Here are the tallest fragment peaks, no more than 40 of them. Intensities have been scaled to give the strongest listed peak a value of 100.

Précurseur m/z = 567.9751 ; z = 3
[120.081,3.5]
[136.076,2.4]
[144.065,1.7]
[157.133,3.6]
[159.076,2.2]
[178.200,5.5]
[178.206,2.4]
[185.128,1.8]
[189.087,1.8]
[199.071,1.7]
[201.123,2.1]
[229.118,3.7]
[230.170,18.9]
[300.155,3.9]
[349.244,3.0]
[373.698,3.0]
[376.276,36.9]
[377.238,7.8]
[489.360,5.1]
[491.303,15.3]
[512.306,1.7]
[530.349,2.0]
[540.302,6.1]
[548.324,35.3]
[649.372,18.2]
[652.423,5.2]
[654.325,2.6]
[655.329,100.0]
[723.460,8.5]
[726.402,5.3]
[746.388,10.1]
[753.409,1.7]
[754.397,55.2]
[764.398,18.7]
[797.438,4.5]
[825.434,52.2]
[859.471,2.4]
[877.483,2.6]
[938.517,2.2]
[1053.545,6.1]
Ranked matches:
#1 (+229.16)-FYDVALDTGDK(+229.16) (99%)
Chemical formula: C72[13C]8H122N14[15N]2O24
Mass error: +0.5 ppm
Intensity explained: 92%
Protein: Cysteine sulfinic acid decarboxylase (Csad, Q9DBE0)
Protein's organism: Mus musculus
Measured neutral mass: 1700.903 Da
Explained peaks:
y1 376.276
y2 491.303
y3 548.324
y4 649.372
y5 764.398
y6 877.483
b1 377.238
b2 540.302
b3 655.329
b4 754.397
b5 825.434
b6 938.517
b7 1053.545
y5-H2O 746.388
y5-H2O++ 373.698
y6-H2O 859.471
a1 349.244
a2 512.306
a4 726.402
a5 797.438
internal AL-CO 157.133
internal TG 159.076
internal AL 185.128
internal LD-CO 201.123
internal LD 229.118
internal ALD 300.155
immonium F 120.081
immonium Y 136.076
intact tag 230.170

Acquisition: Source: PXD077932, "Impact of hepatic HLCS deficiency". The sample was sourced from Mus musculus. The peptides come from proteins digested with trypsin. These are HCD spectra acquired on Orbitrap Fusion Lumos.